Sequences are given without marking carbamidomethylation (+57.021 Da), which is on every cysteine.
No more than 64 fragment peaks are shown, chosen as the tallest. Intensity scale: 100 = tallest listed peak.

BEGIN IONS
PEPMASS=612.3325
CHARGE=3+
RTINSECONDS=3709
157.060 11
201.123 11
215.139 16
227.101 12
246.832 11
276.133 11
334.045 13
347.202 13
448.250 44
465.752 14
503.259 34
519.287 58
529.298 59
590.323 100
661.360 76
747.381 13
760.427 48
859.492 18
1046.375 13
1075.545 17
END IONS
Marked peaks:
mz,ion
347.202,y3
448.250,y4
519.287,y5
590.323,y6
661.360,y7
760.427,y8
859.492,y9
529.298,y11²⁺
276.133,b3
503.259,b5
1075.545,b11
201.123,internal TV
Ranking:
#1 GAFNLGFAPTVVAAATATR (0.99)
PTMs: none | Molecular formula: C83H131N23O24 | Calculated mass: 1833.9737 Da | Explained intensity: 83% | Bonds covered: 10 of 18 | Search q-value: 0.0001 | Neutral mass: 1833.976 Da | Stretches of unproven order: G1-F3, N4-L5, G6-A8, P9-T10, A17-R19

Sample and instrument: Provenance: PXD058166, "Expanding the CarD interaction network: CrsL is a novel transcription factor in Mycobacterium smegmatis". The sample material stems from Mycolicibacterium smegmatis. Experimental condition: material: cells; genotype: ApeB-FLAG; treatment: anhydrotetracycline induction; dose: 10 ng/mL anhydrotetracycline; time: stationary phase (24 h); medium: Middlebrook 7H9 with 0.2% glycerol and 0.05% Tween 80; extract: anti-FLAG immunoprecipitation eluate. The protease used was trypsin. The measurements used Orbitrap Fusion Lumos as the mass spectrometer and HCD for fragmentation.